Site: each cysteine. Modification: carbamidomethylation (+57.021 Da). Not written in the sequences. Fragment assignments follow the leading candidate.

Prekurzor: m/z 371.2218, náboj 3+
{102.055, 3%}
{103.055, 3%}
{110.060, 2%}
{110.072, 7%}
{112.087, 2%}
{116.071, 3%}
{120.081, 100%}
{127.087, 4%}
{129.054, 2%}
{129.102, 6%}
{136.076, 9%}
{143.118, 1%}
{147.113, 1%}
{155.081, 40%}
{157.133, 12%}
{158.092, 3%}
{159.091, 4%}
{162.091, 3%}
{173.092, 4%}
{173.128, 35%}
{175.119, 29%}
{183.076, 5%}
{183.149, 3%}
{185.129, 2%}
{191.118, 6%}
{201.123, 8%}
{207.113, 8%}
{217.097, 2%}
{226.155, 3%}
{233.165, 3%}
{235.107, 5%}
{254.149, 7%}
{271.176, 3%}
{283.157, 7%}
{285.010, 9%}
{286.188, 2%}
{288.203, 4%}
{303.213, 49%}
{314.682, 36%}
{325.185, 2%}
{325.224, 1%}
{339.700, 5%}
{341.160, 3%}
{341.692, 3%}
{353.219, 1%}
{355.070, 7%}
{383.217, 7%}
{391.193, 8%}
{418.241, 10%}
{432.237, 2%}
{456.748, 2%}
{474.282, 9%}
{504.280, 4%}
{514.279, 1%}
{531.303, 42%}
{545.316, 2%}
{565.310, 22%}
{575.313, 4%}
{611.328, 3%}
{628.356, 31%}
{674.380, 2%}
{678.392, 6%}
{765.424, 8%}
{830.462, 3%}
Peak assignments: 175.119 = y1, 391.193 = y3, 504.280 = y4, 575.313 = y5, 674.380 = y6, 830.462 = y8, 185.129 = b2, 158.092 = y1-NH3, 157.133 = a2, 102.055 = immonium E, 112.087 = immonium R-NH3
Putative peptide: ALPGVVALSER
Estimated confidence: 0.90
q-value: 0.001
Protein: Phosphoglycerate kinase (pgk-1, P38667)
Stretches of unproven order: A1-L2, G4-V5, S9-E10

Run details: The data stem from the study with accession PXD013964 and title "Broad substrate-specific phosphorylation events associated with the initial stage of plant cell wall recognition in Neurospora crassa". Derived from Neurospora crassa. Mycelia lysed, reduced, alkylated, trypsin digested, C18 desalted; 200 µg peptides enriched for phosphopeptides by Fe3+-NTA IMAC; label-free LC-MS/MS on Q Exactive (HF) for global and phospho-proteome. Sample details: strain: FGSC 2489; genotype: wild type; medium: Vogel's salts, pre-grown on 2% sucrose; treatment: glucomannodextrins; dose: 2 mM; time: 2 minute. For digestion, trypsin was used.